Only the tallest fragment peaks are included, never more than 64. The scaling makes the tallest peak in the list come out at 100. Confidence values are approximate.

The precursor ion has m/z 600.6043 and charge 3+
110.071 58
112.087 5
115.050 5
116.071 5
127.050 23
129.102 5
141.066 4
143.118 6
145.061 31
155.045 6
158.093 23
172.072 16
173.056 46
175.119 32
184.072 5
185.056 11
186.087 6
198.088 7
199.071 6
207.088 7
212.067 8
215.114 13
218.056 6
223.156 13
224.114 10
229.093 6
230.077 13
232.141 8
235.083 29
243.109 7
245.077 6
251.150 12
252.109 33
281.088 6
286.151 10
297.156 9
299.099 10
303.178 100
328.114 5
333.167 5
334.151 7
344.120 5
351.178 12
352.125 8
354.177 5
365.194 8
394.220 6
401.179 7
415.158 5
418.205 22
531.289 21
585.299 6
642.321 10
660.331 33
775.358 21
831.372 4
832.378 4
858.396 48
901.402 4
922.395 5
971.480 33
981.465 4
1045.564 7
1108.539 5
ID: DGGNAVNHLM[Oxidation]DELDAGR (99%)
Precursor error: +0.4 ppm
Explained intensity: 77%
Bond coverage: 12 of 16
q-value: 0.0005
Labelled peaks: 175.119 is y1; 232.141 is y2; 303.178 is y3; 418.205 is y4; 531.289 is y5; 660.331 is y6; 775.358 is y7; 922.395 is y8; 173.056 is b2; 230.077 is b3; 344.120 is b4; 415.158 is b5; 158.093 is y1-17; 215.114 is y2-17; 286.151 is y3-17; 401.179 is y4-17; 642.321 is y6-18; 858.396 is y8-64; 971.480 is y9-64; 1108.539 is y10-64; 155.045 is b2-18; 212.067 is b3-18; 145.061 is a2; 115.050 is internal GG; 172.072 is internal GN; 186.087 is internal NA; 223.156 is internal HL-28; 224.114 is internal NH-28; 229.093 is internal GGN; 243.109 is internal GNA; 245.077 is internal DE; 251.150 is internal HL; 252.109 is internal NH; 351.178 is internal VNH; 365.194 is internal NHL; 110.071 is imm. H; 112.087 is imm. R-17

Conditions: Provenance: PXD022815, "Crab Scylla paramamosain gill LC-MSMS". Source species: Scylla paramamosain. Label-free proteomics of mud crab gills to study responses to low (5 ppt) and high (33 ppt) salinity compared with 25 ppt control, after 6 hours and 10 days of exposure. Three individuals per group were sampled. Proteins were subjected to digestion with trypsin. The spectra come from Orbitrap Fusion Lumos, and fragmentation was by HCD.